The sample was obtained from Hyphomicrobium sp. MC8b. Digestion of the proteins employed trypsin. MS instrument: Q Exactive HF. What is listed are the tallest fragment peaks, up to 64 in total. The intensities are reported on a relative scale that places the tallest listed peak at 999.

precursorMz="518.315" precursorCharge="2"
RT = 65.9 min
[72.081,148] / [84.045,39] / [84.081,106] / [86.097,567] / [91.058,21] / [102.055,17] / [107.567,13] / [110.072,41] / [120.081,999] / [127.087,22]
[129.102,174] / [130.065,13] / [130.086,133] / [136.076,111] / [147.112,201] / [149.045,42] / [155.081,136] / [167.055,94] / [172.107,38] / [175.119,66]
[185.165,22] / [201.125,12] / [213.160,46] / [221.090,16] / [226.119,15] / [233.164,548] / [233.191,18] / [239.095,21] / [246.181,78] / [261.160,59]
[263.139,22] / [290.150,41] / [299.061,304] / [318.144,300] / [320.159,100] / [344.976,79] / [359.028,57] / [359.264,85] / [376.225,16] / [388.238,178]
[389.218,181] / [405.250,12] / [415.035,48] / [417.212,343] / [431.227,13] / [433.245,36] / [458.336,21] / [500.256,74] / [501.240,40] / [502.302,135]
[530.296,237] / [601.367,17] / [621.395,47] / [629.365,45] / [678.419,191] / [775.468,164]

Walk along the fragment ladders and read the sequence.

Precursor m/z 518.315 at 2+ works out to 1034.615 Da neutral mass.

y series | from C-terminus | start H2O + H+ (19.018):
y1 147.112: +128.094 = K
y2 246.181: +99.069 = V
y3 359.264: +113.083 = L/I
y4 458.336: +99.072 = V
y5 621.395: +163.059 = Y
y6 678.419: +57.024 = G
y7 775.468: +97.049 = P
Difference between MH+ and the last y ion: 260.15 = perhaps F + L/I (order unknown)

Putting the steps together: (260.15 Da)PGYVLVK. This is not a full sequence. Leu and Ile weigh the same, so both are written L.

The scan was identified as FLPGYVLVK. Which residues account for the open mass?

260.15 = FL (calculated 260.152)
Total: 1034.616 Da calculated, 1034.615 Da from the precursor.

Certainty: 99%
Assigned peaks:
  72.081 V immonium
  84.081 K-17 immonium
  86.097 L/I immonium
  120.081 F immonium
  127.087 int. PG-28
  129.102 y1-18
  130.086 y1-17
  136.076 Y immonium
  147.112 y1
  155.081 int. PG
  185.165 int. VL-28
  213.160 int. VL
  221.090 int. GY
  233.164 a2
  246.181 y2
  261.160 b2
  263.139 int. YV
  318.144 int. PGY
  320.159 int. GYV
  359.264 y3
  376.225 int. YVL
  388.238 y7(2+)
  417.212 int. PGYV
  431.227 int. LPGY
  433.245 int. GYVL
  458.336 y4
  530.296 int. PGYVL
  621.395 y5
  629.365 int. PGYVLV
  678.419 y6
  775.468 y7